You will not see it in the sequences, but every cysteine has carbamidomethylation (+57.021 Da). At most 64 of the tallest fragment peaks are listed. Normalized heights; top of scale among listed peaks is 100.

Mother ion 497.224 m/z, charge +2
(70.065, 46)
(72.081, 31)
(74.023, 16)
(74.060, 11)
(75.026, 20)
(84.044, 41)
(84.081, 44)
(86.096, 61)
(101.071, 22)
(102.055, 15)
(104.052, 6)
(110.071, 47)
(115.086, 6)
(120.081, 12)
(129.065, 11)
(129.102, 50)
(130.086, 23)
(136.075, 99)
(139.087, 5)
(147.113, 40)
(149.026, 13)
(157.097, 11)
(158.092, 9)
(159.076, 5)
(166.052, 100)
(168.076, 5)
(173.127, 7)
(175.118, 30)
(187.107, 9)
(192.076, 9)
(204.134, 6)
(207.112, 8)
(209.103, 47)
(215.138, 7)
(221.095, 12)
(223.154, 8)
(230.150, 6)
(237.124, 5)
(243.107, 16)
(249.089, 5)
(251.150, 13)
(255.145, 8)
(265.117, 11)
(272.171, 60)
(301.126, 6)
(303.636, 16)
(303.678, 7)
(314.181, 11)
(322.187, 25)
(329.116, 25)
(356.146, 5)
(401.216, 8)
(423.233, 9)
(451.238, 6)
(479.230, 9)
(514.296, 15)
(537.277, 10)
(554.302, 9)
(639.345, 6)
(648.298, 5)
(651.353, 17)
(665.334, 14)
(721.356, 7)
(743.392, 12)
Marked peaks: y(1) at 166.052; y(2) at 329.116; b(2) at 209.103; b(3) at 322.187; b(4) at 423.233; b(5) at 537.277; b(6) at 665.334; y(1)-CH4SO at 102.055; y(2)-CH4SO at 265.117; imm. T at 74.060; imm. Q-NH3 at 84.044; imm. L/I at 86.096; imm. Q at 101.071; imm. M at 104.052; imm. H at 110.071; imm. Y at 136.075
Peptide call: AHLTNQYM(ox)
Conf.: near certain, 99%
Mods: oxidation on M8 | Elemental formula: C42H64N12O14S | Backbone bonds with an ion: 6 of 7

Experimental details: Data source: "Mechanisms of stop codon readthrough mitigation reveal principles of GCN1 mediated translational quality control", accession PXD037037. The study covers Caenorhabditis elegans and Homo sapiens. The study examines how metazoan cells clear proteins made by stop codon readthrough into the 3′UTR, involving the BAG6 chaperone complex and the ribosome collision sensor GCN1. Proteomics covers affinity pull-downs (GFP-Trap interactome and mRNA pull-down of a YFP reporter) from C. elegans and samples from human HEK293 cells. Protease used: trypsin. Fragmentation was carried out by HCD, with Q Exactive HF as the instrument.